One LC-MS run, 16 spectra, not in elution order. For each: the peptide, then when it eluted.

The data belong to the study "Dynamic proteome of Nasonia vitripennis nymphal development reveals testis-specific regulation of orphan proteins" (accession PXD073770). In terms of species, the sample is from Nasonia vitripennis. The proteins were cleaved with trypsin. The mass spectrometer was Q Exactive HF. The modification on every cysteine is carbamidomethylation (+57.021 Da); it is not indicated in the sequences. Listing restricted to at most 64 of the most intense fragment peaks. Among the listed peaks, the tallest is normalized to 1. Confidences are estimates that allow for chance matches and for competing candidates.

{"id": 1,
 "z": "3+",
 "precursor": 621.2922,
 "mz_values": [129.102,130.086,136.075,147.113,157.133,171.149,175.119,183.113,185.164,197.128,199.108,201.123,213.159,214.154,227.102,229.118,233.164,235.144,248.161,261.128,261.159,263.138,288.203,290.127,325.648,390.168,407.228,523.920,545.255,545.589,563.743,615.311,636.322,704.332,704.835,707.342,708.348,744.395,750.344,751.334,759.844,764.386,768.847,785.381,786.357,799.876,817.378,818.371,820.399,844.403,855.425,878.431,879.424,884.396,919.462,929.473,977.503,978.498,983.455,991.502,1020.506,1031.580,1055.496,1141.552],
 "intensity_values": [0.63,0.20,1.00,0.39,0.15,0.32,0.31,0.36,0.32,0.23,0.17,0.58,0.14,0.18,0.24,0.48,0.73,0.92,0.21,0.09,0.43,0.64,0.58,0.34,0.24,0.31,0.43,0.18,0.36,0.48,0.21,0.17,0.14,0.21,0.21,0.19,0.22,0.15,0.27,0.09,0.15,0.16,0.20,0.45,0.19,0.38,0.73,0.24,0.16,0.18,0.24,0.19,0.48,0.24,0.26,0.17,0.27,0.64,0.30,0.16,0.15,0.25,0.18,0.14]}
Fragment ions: 129.102 -> y1-H2O; 130.086 -> y1-NH3; 147.113 -> y1; 201.123 -> a2; 229.118 -> b2; 248.161 -> y2; 545.255 -> y14+++; 545.589 -> y14+++ isotope; 704.332 -> y12++; 704.835 -> y12++ isotope; 708.348 -> y6; 759.844 -> y13-H2O++; 768.847 -> y13++; 785.381 -> y14-CH4SO++; 817.378 -> y14++; 855.425 -> y7; 991.502 -> y9-CH4SO; 1055.496 -> y9
Peptide call: LDPETNHAEFEAM[Oxidation]LTK
Reliability: confident
Retention time: 45.3 min

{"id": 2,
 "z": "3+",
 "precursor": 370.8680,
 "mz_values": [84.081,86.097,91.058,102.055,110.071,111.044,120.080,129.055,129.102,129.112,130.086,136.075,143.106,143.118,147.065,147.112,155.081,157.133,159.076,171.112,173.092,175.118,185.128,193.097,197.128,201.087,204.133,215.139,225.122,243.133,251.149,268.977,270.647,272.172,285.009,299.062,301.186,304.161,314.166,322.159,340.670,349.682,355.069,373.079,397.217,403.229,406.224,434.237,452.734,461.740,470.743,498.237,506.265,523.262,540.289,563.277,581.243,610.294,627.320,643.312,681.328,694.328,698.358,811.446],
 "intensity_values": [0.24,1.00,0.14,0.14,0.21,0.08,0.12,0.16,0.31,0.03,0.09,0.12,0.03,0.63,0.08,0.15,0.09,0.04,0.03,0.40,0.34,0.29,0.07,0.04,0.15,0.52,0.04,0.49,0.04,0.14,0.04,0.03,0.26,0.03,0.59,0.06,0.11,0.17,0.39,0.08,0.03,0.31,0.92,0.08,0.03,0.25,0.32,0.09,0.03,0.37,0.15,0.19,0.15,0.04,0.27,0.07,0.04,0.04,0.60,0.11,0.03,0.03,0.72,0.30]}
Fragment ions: 86.097 -> immonium L/I; 102.055 -> immonium E; 110.071 -> immonium H; 129.112 -> immonium R; 143.118 -> a2; 157.133 -> int. LA-CO; 159.076 -> int. AS; 171.112 -> b2; 173.092 -> int. AE-CO; 175.118 -> y1; 185.128 -> int. LA; 201.087 -> int. AE; 215.139 -> int. EL-CO; 225.122 -> int. EL-H2O; 243.133 -> int. EL; 270.647 -> y4++; 304.161 -> y2; 314.166 -> y5++; 349.682 -> y6++; 397.217 -> y7-H2O++; 403.229 -> y3; 406.224 -> y7++; 461.740 -> y8-H2O++; 470.743 -> y8++; 506.265 -> y9++; 523.262 -> y4-NH3; 540.289 -> y4; 610.294 -> y5-NH3; 627.320 -> y5; 681.328 -> y6-NH3; 698.358 -> y6; 811.446 -> y7
Peptide call: VAELASHVER
Reliability: confident
Retention time: 20.5 min

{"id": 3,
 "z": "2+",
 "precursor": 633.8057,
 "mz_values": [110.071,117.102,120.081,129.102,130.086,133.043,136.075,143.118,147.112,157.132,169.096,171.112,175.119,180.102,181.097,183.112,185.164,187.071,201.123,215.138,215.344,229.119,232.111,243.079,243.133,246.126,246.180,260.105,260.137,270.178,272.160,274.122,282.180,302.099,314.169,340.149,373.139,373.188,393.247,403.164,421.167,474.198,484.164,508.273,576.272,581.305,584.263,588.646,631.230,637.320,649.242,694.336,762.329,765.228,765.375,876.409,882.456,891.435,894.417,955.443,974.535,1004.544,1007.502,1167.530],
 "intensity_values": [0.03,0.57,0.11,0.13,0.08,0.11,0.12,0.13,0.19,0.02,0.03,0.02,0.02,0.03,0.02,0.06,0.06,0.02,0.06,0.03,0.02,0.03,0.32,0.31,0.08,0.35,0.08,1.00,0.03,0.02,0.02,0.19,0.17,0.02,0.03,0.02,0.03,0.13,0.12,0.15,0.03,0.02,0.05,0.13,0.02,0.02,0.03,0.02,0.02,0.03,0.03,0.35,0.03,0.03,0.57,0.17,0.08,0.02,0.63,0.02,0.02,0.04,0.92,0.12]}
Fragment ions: 120.081 -> immonium F; 129.102 -> y1-H2O; 130.086 -> y1-NH3; 133.043 -> immonium C(cam); 147.112 -> y1; 187.071 -> int. GE; 215.138 -> int. LE-CO; 232.111 -> a2; 243.133 -> int. LE; 246.126 -> int. CL-CO; 246.180 -> y2; 260.105 -> b2; 274.122 -> int. CL; 302.099 -> int. GED; 314.169 -> int. LEA; 373.188 -> b3; 393.247 -> y3; 403.164 -> int. CLE; 474.198 -> int. CLEA; 508.273 -> y4; 584.263 -> y10++; 637.320 -> y5; 694.336 -> y6; 765.375 -> y7; 876.409 -> y8-H2O; 894.417 -> y8; 1007.502 -> y9; 1167.530 -> y10
Peptide call: VCLEAGEDFVK
Reliability: confident
Retention time: 54.5 min

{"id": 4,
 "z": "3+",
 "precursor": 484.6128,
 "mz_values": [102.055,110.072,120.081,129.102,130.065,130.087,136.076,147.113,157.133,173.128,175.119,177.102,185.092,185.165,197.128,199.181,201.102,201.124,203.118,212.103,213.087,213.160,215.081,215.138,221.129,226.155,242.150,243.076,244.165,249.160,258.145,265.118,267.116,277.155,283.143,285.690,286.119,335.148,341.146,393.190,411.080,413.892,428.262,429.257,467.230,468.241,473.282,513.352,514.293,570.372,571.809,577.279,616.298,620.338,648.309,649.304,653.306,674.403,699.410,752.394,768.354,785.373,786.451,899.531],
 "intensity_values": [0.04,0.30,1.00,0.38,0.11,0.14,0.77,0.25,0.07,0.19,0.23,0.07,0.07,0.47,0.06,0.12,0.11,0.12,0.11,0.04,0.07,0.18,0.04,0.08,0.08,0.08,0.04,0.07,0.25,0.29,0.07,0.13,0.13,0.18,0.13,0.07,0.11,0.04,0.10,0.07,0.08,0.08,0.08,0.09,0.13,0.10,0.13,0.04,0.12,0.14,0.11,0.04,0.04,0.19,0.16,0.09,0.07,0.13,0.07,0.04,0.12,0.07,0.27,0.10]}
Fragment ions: 102.055 -> immonium E; 175.119 -> y1; 185.165 -> a2; 213.160 -> b2; 242.150 -> int. GAL; 285.690 -> y5++; 341.146 -> int. PDGA; 413.892 -> y12+++; 513.352 -> y4; 514.293 -> y10++; 570.372 -> y5; 571.809 -> y11++; 620.338 -> y12++; 699.410 -> y6; 786.451 -> y7; 899.531 -> y8
Peptide call: LVPDGALSEGPLKR
Reliability: confident
Retention time: 45.5 min

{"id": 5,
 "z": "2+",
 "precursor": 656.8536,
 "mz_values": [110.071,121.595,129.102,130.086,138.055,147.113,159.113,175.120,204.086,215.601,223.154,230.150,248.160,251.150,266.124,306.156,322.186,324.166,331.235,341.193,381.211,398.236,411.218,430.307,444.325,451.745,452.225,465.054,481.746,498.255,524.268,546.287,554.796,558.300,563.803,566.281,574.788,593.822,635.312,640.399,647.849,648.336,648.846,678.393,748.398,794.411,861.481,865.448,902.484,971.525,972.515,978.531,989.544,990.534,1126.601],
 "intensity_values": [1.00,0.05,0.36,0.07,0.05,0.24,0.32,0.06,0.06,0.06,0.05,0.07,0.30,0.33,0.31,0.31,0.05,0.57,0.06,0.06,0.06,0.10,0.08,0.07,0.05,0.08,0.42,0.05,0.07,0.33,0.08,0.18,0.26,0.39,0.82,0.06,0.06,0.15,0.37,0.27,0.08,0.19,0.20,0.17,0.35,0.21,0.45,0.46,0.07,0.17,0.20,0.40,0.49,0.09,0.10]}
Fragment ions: 110.071 -> immonium H; 129.102 -> y1-H2O; 130.086 -> y1-NH3; 147.113 -> y1; 159.113 -> a2; 223.154 -> int. IH-CO; 230.150 -> y2-H2O; 248.160 -> y2; 251.150 -> int. IH; 266.124 -> int. HQ; 306.156 -> b3-H2O; 324.166 -> b3; 451.745 -> b8++; 452.225 -> b4; 498.255 -> y4; 524.268 -> b9-H2O++; 554.796 -> y9-H2O++; 563.803 -> y9++; 635.312 -> y5; 647.849 -> precursor-H2O++; 648.336 -> precursor-NH3++; 678.393 -> b6; 748.398 -> y6; 861.481 -> y7; 902.484 -> b8; 971.525 -> y8-H2O; 972.515 -> y8-NH3; 989.544 -> y8; 1126.601 -> y9
Peptide call: SVHQIIHSYTK
Reliability: confident
Retention time: 20.9 min

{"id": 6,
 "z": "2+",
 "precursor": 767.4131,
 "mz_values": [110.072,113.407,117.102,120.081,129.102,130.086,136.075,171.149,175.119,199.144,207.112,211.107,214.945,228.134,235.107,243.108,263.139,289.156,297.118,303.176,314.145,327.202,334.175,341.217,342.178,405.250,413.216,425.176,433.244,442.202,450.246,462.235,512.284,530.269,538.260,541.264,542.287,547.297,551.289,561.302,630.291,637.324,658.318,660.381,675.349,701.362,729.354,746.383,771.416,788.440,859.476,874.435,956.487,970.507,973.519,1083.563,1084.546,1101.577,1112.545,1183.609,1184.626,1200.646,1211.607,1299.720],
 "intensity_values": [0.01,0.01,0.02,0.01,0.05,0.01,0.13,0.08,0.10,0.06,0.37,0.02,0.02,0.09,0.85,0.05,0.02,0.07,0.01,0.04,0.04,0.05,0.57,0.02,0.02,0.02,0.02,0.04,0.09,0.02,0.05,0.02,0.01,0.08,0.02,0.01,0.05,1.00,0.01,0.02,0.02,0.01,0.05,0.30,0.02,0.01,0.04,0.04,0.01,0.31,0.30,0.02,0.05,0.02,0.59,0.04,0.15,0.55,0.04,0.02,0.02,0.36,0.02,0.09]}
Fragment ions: 120.081 -> immonium F; 136.075 -> immonium Y; 171.149 -> int. VV-CO; 175.119 -> y1; 199.144 -> int. VV; 207.112 -> a2; 228.134 -> int. VQ; 235.107 -> b2; 243.108 -> int. QN; 263.139 -> int. YV; 303.176 -> y2; 314.145 -> int. QNA; 327.202 -> int. VVQ; 334.175 -> b3; 342.178 -> int. VQN; 405.250 -> a4; 413.216 -> int. VQNA; 433.244 -> b4; 442.202 -> int. QNAQ; 450.246 -> y3; 530.269 -> y4-NH3; 547.297 -> y4; 551.289 -> y9++; 561.302 -> b5; 658.318 -> b6-NH3; 660.381 -> y5; 675.349 -> b6; 729.354 -> b7-NH3; 746.383 -> b7; 771.416 -> y6-NH3; 788.440 -> y6; 859.476 -> y7; 874.435 -> b8; 956.487 -> y8-NH3; 973.519 -> y8; 1084.546 -> y9-NH3; 1101.577 -> y9; 1183.609 -> y10-NH3; 1200.646 -> y10; 1299.720 -> y11
Peptide call: AYVVQNAQLPFQR
Reliability: confident
Retention time: 61.9 min

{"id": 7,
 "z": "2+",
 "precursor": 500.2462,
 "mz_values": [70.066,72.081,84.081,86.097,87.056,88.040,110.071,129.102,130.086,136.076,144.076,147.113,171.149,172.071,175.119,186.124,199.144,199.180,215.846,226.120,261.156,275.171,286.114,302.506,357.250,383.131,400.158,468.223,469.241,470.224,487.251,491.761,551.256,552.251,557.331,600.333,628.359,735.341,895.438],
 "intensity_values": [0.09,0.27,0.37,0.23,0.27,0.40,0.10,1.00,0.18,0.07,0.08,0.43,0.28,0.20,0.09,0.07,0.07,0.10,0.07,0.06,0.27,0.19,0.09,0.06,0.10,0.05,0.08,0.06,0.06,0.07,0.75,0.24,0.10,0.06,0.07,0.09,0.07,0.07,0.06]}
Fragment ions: 70.066 -> immonium P; 84.081 -> immonium K-NH3; 86.097 -> immonium L/I; 87.056 -> a1; 129.102 -> y1-H2O; 130.086 -> y1-NH3; 144.076 -> a2; 147.113 -> y1; 172.071 -> b2; 261.156 -> y2; 286.114 -> b3; 383.131 -> b4-NH3; 400.158 -> b4; 469.241 -> y4-H2O; 470.224 -> y4-NH3; 487.251 -> y4; 600.333 -> y5
Peptide call: NGNNLPENK
Reliability: confident
Retention time: 11.5 min

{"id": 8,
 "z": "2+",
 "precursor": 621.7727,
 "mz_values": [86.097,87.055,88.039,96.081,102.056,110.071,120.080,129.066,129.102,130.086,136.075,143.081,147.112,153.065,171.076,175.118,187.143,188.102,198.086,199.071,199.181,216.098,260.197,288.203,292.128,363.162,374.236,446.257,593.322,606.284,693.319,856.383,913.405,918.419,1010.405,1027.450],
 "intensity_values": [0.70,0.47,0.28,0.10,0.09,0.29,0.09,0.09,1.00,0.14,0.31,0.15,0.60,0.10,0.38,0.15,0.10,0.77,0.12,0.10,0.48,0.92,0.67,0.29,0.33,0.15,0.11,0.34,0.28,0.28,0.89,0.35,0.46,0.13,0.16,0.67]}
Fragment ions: 86.097 -> immonium L/I; 87.055 -> a1; 88.039 -> immonium D; 129.102 -> y1-H2O; 130.086 -> y1-NH3; 136.075 -> immonium Y; 147.112 -> y1; 188.102 -> a2; 198.086 -> b2-H2O; 199.071 -> b2-NH3; 216.098 -> b2; 260.197 -> y2; 446.257 -> y4; 606.284 -> y5; 693.319 -> y6; 856.383 -> y7; 913.405 -> y8; 1010.405 -> y9-NH3; 1027.450 -> y9
Peptide call: NTNGYSCADLK
Reliability: confident
Retention time: 25.3 min

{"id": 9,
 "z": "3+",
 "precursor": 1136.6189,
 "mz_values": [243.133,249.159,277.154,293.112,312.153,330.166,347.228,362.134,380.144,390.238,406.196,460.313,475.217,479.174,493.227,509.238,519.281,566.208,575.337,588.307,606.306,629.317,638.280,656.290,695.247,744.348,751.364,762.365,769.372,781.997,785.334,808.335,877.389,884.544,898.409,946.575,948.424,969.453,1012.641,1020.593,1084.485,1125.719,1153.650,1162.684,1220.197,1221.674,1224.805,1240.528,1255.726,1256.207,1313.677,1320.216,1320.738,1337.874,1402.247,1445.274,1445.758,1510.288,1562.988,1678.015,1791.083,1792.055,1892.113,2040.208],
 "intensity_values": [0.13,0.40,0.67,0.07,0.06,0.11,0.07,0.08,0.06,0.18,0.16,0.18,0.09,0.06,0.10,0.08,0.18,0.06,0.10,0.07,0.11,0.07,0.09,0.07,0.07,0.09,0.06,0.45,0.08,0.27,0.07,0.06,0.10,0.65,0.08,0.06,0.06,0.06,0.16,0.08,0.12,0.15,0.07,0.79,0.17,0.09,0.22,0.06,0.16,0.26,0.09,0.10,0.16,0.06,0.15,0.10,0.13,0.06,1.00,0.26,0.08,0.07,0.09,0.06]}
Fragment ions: 243.133 -> int. IE; 249.159 -> a2; 277.154 -> b2; 293.112 -> int. YE; 312.153 -> int. IES-H2O; 330.166 -> int. IES; 347.228 -> y3; 362.134 -> int. ESY-H2O; 380.144 -> int. ESY; 390.238 -> b3; 406.196 -> int. YIE; 460.313 -> y4; 479.174 -> int. YEAD; 493.227 -> int. YIES; 519.281 -> b4; 575.337 -> y5; 588.307 -> b5-H2O; 606.306 -> b5; 751.364 -> b6-H2O; 769.372 -> b6; 781.997 -> y14++; 884.544 -> y8; 898.409 -> b7; 946.575 -> y17++; 969.453 -> b8; 1012.641 -> y9; 1084.485 -> b9; 1125.719 -> y10; 1153.650 -> y21-H2O++; 1162.684 -> y21++; 1220.197 -> y22++; 1224.805 -> y11; 1255.726 -> y23++; 1320.216 -> y24++; 1337.874 -> y12; 1445.274 -> y26++; 1562.988 -> y14; 1678.015 -> y15; 1791.083 -> y16; 1892.113 -> y17
Peptide call: LYIESYEADPSTFTLDPQIVLKPLVDISLK
Reliability: fairly confident
Retention time: 89.8 min

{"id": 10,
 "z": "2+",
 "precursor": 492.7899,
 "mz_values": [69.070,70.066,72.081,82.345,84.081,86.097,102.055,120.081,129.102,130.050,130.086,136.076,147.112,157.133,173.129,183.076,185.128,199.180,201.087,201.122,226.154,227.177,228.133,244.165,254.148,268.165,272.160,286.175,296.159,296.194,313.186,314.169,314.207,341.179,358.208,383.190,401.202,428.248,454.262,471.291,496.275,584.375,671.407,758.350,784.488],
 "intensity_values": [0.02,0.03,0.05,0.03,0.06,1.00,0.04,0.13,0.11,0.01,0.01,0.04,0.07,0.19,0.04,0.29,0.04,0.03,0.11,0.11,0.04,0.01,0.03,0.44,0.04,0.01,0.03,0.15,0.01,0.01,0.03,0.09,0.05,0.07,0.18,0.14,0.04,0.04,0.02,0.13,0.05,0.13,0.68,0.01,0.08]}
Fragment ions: 70.066 -> immonium P; 84.081 -> immonium K-NH3; 86.097 -> immonium L/I; 102.055 -> a1; 129.102 -> y1-H2O; 130.050 -> b1; 130.086 -> y1-NH3; 147.112 -> y1; 157.133 -> int. AI-CO; 173.129 -> int. IS-CO; 183.076 -> b2-H2O; 185.128 -> int. AI; 199.180 -> int. LL-CO; 201.087 -> b2; 201.122 -> int. IS; 226.154 -> y2-H2O; 227.177 -> int. LL; 228.133 -> int. LN; 244.165 -> y2; 254.148 -> int. AIS-H2O; 272.160 -> int. AIS; 286.175 -> a3; 296.159 -> b3-H2O; 296.194 -> int. ISL-H2O; 314.169 -> b3; 314.207 -> int. ISL; 341.179 -> y3-NH3; 358.208 -> y3; 383.190 -> b4-H2O; 401.202 -> b4; 428.248 -> int. SLLN; 454.262 -> y4-NH3; 471.291 -> y4; 496.275 -> b5-H2O; 584.375 -> y5; 671.407 -> y6; 784.488 -> y7
Peptide call: [Acetyl]-SAISLLNPK
Reliability: confident
Retention time: 79.9 min

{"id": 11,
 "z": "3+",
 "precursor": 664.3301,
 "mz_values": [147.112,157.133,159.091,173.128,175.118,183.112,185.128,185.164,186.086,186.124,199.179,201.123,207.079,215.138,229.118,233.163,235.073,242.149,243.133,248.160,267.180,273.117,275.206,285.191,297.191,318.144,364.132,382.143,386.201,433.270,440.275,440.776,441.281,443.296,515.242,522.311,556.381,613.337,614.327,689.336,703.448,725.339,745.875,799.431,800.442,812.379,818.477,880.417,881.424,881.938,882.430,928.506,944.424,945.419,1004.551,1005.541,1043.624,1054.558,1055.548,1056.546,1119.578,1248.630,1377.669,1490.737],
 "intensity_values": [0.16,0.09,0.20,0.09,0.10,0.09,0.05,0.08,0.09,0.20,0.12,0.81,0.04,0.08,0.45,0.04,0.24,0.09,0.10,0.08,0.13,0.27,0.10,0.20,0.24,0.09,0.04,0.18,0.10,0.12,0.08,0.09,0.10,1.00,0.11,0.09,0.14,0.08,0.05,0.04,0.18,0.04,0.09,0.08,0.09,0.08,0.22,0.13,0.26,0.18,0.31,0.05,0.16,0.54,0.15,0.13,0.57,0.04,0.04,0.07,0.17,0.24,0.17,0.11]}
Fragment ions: 147.112 -> y1; 159.091 -> immonium W; 186.086 -> int. GQ; 201.123 -> a2; 215.138 -> int. LE-CO; 229.118 -> b2; 242.149 -> int. QL; 243.133 -> int. LE; 273.117 -> int. SGQ; 275.206 -> y2; 297.191 -> int. PAK; 386.201 -> int. SGQL; 443.296 -> y4; 556.381 -> y5; 689.336 -> y11++; 703.448 -> y6; 725.339 -> b7-H2O; 745.875 -> y12++; 818.477 -> y7; 881.938 -> y15++; 1004.551 -> y8; 1119.578 -> y9; 1248.630 -> y10; 1377.669 -> y11; 1490.737 -> y12
Peptide call: VESGQLEEDWDFLPAKK
Reliability: confident
Retention time: 68.8 min

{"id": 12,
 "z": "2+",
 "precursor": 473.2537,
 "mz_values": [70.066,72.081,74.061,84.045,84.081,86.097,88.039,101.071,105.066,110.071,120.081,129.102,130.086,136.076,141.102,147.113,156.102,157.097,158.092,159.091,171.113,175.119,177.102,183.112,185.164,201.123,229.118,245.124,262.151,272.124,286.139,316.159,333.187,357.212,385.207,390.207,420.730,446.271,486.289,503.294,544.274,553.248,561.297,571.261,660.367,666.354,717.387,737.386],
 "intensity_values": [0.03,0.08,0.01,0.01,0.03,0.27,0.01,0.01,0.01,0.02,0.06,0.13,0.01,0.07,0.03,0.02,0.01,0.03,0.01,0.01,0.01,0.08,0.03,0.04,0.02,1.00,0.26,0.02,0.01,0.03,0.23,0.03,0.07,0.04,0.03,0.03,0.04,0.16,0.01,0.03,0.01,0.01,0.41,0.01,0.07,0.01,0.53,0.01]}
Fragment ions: 72.081 -> immonium V; 86.097 -> immonium L/I; 88.039 -> a1; 129.102 -> int. GV-CO; 157.097 -> int. GV; 158.092 -> y1-NH3; 171.113 -> int. LG; 175.119 -> y1; 201.123 -> a2; 229.118 -> b2; 245.124 -> y2-NH3; 262.151 -> y2; 272.124 -> int. GVD; 286.139 -> b3; 316.159 -> y3-NH3; 333.187 -> y3; 357.212 -> a4; 385.207 -> b4; 446.271 -> y4; 544.274 -> y5-NH3; 561.297 -> y5; 660.367 -> y6; 717.387 -> y7
Peptide call: DLGVDIASR
Reliability: confident
Retention time: 49.5 min

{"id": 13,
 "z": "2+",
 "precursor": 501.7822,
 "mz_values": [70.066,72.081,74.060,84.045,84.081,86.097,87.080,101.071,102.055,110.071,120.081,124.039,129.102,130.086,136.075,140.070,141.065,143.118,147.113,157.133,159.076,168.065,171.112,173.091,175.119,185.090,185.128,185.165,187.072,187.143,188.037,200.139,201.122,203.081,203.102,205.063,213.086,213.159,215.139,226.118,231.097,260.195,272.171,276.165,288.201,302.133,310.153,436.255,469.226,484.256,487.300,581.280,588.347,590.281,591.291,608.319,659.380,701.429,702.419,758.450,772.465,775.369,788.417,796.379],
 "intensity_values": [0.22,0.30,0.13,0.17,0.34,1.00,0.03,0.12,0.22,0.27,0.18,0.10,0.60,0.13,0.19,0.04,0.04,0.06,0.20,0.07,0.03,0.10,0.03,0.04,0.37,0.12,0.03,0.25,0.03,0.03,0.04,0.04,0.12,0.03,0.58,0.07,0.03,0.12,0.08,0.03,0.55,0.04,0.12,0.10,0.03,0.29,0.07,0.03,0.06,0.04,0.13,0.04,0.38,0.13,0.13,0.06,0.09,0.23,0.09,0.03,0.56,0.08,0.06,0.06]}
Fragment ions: 74.060 -> a1; 84.045 -> immonium E-H2O; 86.097 -> immonium L/I; 101.071 -> immonium Q; 102.055 -> immonium E; 157.133 -> int. AL-CO; 175.119 -> y1; 185.128 -> int. AL; 187.143 -> int. LT-CO; 203.102 -> a2; 213.086 -> b2-H2O; 215.139 -> int. LT; 231.097 -> b2; 288.201 -> y2; 302.133 -> b3; 487.300 -> y4; 588.347 -> y5; 701.429 -> y6; 772.465 -> y7
Peptide call: TEALTQAIR
Reliability: confident
Retention time: 34.6 min

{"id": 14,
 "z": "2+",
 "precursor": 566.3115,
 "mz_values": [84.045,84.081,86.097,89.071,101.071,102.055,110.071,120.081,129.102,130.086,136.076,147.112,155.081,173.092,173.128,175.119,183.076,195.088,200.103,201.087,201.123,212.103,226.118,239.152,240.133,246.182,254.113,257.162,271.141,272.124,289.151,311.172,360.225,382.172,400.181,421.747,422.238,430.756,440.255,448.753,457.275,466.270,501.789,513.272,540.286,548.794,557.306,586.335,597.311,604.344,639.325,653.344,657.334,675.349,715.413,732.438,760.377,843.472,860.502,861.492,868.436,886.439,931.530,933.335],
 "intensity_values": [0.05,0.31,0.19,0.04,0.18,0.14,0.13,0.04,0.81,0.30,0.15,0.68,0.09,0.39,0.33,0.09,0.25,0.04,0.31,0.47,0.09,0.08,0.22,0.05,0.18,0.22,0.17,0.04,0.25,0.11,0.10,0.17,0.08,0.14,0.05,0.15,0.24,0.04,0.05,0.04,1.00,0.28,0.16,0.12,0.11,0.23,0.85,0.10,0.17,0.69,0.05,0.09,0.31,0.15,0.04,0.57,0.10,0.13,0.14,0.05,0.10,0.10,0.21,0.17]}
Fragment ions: 84.045 -> immonium E-H2O; 84.081 -> immonium K-NH3; 101.071 -> immonium Q; 102.055 -> a1; 120.081 -> immonium F; 129.102 -> y1-H2O; 130.086 -> y1-NH3; 147.112 -> y1; 173.092 -> a2; 183.076 -> b2-H2O; 200.103 -> int. AQ; 201.087 -> b2; 212.103 -> int. PN; 246.182 -> y2; 254.113 -> b3-H2O; 257.162 -> int. QK; 271.141 -> int. AAQ; 272.124 -> b3; 311.172 -> int. PNV; 360.225 -> y3; 382.172 -> b4-H2O; 400.181 -> b4; 422.238 -> y7-NH3++; 430.756 -> y7++; 440.255 -> y4-NH3; 457.275 -> y4; 466.270 -> y8++; 501.789 -> y9++; 557.306 -> precursor-H2O++; 604.344 -> y5; 657.334 -> b6-H2O; 675.349 -> b6; 715.413 -> y6-NH3; 732.438 -> y6; 843.472 -> y7-NH3; 860.502 -> y7; 868.436 -> b8-H2O; 886.439 -> b8; 931.530 -> y8
Peptide call: EAAQKFPNVK
Reliability: confident
Retention time: 20.9 min

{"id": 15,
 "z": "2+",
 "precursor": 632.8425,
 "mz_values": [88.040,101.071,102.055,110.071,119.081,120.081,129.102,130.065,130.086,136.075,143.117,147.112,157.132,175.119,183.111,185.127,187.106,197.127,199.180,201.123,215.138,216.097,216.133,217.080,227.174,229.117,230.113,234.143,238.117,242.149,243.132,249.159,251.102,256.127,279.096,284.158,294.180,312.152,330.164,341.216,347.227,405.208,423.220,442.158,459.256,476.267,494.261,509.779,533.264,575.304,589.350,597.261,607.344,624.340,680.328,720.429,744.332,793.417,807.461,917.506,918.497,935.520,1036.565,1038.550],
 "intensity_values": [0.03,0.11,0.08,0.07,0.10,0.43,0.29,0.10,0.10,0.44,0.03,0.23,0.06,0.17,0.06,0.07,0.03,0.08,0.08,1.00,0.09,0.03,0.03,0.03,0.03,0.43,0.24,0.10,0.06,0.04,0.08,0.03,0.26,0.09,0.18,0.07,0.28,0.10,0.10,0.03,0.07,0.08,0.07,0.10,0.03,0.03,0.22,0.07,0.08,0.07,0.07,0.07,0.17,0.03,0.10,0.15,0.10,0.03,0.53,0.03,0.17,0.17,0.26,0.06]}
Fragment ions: 88.040 -> a1; 101.071 -> immonium Q; 102.055 -> immonium E; 120.081 -> immonium F; 129.102 -> y1-H2O; 130.086 -> y1-NH3; 147.112 -> y1; 157.132 -> int. LA-CO; 185.127 -> int. LA; 197.127 -> int. LT-H2O; 199.180 -> int. LL-CO; 201.123 -> a2; 215.138 -> int. LT; 216.097 -> int. QS; 227.174 -> int. LL; 229.117 -> b2; 230.113 -> int. TQ; 294.180 -> y2; 312.152 -> b3-H2O; 330.164 -> b3; 405.208 -> y3-H2O; 423.220 -> y3; 459.256 -> y8-H2O++; 494.261 -> y4; 509.779 -> y9-H2O++; 607.344 -> y5; 720.429 -> y6; 807.461 -> y7; 917.506 -> y8-H2O; 918.497 -> y8-NH3; 935.520 -> y8; 1036.565 -> y9
Peptide call: DLTQSLLAEFK
Reliability: confident
Retention time: 85.6 min

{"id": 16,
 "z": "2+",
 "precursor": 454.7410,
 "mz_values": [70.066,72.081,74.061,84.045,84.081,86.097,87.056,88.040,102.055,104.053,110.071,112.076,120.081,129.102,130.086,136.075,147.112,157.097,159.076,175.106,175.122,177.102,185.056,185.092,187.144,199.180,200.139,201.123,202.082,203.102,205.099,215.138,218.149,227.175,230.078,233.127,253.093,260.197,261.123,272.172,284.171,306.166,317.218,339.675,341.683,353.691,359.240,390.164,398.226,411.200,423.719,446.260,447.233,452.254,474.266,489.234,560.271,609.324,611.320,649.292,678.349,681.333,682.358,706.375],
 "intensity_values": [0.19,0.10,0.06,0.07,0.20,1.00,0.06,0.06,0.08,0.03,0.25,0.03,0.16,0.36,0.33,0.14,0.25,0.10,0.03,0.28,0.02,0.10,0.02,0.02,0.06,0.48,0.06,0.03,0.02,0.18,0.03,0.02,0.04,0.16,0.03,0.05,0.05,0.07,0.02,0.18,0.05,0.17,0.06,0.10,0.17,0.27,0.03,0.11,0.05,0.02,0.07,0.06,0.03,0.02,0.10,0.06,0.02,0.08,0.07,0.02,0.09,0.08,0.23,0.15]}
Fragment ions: 70.066 -> immonium P; 72.081 -> immonium V; 74.061 -> a1; 84.045 -> immonium E-H2O; 84.081 -> immonium K-NH3; 102.055 -> immonium E; 129.102 -> y1-H2O; 130.086 -> y1-NH3; 136.075 -> immonium Y; 147.112 -> y1; 175.106 -> a2; 185.092 -> b2-H2O; 200.139 -> y2-H2O; 201.123 -> y2-NH3; 203.102 -> b2; 218.149 -> y2; 317.218 -> y3; 353.691 -> y6++; 390.164 -> int. PYE; 446.260 -> y4; 489.234 -> int. PYEV; 560.271 -> int. PYEVA; 609.324 -> y5; 706.375 -> y6
Peptide call: TTPYEVAK
Reliability: confident
Retention time: 22.0 min